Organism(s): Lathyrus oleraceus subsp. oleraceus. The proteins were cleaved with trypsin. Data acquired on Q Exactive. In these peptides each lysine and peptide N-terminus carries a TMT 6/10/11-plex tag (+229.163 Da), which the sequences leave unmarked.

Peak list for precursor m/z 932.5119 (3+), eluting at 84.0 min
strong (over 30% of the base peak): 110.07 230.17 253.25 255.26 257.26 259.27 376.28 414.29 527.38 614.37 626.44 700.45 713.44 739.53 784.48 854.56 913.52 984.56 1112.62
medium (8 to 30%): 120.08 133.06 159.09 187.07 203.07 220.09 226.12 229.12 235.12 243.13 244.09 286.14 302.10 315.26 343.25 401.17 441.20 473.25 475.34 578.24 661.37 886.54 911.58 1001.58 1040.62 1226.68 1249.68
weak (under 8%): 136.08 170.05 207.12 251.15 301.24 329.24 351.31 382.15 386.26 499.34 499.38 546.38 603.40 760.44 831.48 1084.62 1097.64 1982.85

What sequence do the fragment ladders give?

Charge 3+ and m/z 932.5119 put the neutral mass of the precursor at 2794.514 Da.

y series, reading in from the C-terminus, initial value water plus a proton (19.018):
y1 376.28: +357.26 = K(+229.16)
y2 475.34: +99.06 = V
y3 546.38: +71.04 = A
y4 603.40: +57.02 = G
y5 700.45: +97.05 = P
y6 886.54: +186.09 = W
End of the y ladder to MH+: 1908.98 = a gap, not read here

b ions, from the N-terminus, starting at a proton (1.007):
b1 329.24: +328.23 = V with the terminal +229.16
b2 386.26: +57.02 = G
b3 499.34: +113.08 = L/I
b4 614.37: +115.03 = D
b5 713.44: +99.07 = V
b6 784.48: +71.04 = A
b7 913.52: +129.04 = E
b8 984.56: +71.04 = A
b9 1112.62: +128.06 = Q
b10 1249.68: +137.06 = H

Joining the ladders at b 1249.68 and y 886.54: 660.31 = a gap, not read here

What the steps support is VGLDVAEAQH[gap 660.31]WPGAVK; they leave the rest open. Mass does not tell L from I, so L stands for either.

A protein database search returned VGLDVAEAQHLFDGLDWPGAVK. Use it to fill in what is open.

The gap of 660.31 is LFDGLD, calculated 660.312.
Calculated mass 2794.506 Da; observed 2794.514 Da.

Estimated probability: 0.99
Peak labels: 376.28 y(1), 475.34 y(2), 546.38 y(3), 603.40 y(4), 700.45 y(5), 886.54 y(6), 329.24 b(1), 386.26 b(2), 499.34 b(3), 614.37 b(4), 713.44 b(5), 784.48 b(6), 913.52 b(7), 984.56 b(8), 1112.62 b(9), 1249.68 b(10), 301.24 a(1), 1084.62 a(9), 226.12 int(PGA), 286.14 int(GLD), 401.17 int(DGLD), 110.07 imm H, 120.08 imm F, 159.09 imm W, 230.17 intact tag